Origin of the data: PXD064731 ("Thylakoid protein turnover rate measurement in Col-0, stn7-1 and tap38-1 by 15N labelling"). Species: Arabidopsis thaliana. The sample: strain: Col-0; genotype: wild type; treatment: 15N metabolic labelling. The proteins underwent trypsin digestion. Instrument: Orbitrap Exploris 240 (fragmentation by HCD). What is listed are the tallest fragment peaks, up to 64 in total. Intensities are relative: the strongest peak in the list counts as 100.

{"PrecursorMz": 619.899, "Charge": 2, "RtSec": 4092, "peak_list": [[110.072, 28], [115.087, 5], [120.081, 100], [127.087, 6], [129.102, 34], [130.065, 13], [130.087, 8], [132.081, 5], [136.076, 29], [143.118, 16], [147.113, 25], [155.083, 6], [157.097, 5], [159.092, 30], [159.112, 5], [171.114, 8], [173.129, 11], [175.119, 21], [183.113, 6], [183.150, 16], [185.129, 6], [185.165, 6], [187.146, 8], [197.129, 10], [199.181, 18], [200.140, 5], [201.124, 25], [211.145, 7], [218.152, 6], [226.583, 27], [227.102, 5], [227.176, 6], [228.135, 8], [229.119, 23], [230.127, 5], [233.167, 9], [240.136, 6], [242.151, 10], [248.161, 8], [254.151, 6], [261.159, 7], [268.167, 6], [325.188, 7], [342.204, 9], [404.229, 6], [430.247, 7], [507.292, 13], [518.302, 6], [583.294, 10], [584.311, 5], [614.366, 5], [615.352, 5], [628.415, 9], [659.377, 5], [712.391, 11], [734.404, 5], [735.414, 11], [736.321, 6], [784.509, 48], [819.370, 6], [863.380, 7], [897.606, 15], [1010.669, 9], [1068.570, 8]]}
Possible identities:
1. EVLIGVLQIVR (98%)
Modifications: none; Formula: C57H103N15O15; Calculated monoisotopic mass: 1237.7758 Da; Explained intensity: 18%; Bonds covered: 5 of 10
Fragment ions: [(175.119, "y1"), (201.124, "a2"), (229.119, "b2"), (342.204, "b3"), (628.415, "y5"), (784.509, "y7"), (1010.669, "y9")]